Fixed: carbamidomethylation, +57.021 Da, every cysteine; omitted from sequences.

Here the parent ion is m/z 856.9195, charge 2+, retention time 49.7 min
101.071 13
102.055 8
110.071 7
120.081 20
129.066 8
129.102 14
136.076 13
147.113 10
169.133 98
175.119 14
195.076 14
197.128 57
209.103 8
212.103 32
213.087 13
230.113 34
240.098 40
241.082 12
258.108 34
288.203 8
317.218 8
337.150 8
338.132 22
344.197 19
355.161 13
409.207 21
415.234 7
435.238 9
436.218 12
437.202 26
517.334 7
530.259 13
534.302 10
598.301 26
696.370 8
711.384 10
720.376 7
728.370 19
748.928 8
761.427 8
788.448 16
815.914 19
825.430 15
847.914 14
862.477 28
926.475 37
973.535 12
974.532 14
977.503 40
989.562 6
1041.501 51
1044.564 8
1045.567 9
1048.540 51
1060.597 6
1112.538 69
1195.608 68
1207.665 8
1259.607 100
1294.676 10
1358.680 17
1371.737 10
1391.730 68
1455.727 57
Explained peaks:
- a1+, 101.07
- imm. E, 102.06
- imm. F, 120.08
- imm. Y, 136.08
- int PV-CO, 169.13
- y1+, 175.12
- int PV, 197.13
- a2+, 230.11
- b2-H2O+, 240.10
- b2-NH3+, 241.08
- b2+, 258.11
- y2+, 288.20
- b3-H2O+, 337.15
- b3-NH3+, 338.13
- int PVF, 344.20
- b3+, 355.16
- int PVFA, 415.23
- y3+, 435.24
- b4-H2O+, 436.22
- b4-NH3+, 437.20
- int PVFAD, 530.26
- y4-CH4SO+, 534.30
- y4+, 598.30
- y12-CH4SO++, 696.37
- y5+, 711.38
- y12++, 728.37
- y6-CH4SO+, 761.43
- y6+, 825.43
- p-H2O++, 847.91
- y7-CH4SO+, 862.48
- y7+, 926.48
- y8-CH4SO+, 977.50
- y8+, 1041.50
- y9-CH4SO+, 1048.54
- y9+, 1112.54
- y10-CH4SO+, 1195.61
- y10+, 1259.61
- y11-CH4SO+, 1294.68
- y11+, 1358.68
- y12-CH4SO+, 1391.73
- y12+, 1455.73
Assignment: QEPVFADTNIYM[Oxidation]LR (high)
Formula: C76H117N19O24S; Monoisotopic mass: 1711.8240 Da; Mass error: +0.3 ppm; Matched intensity: 82%; Backbone bonds with an ion: 12 of 13; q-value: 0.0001; Protein's organism: Homo sapiens; Observed mass: 1711.824 Da; Stretches of unproven order: Q1-E2
Apparently also in the isolation window: AHEPTYFTVDCAEAGQGDVSIGIK/3 at m/z 855.74, with y1+ 147.11, b2+ 209.10, y3+ 317.22, y5+ 517.33, y8+ 788.45, y10+ 973.54, y11+ 1044.56

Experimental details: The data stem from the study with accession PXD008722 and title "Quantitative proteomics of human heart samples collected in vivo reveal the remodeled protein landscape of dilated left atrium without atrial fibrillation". Organism of origin: Homo sapiens. Recorded for this sample: material: right atrium biopsy; clinical group: mitral valve regurgitation; fraction: 7. Proteins were digested with trypsin. MS instrument: Q Exactive | fragmentation: HCD.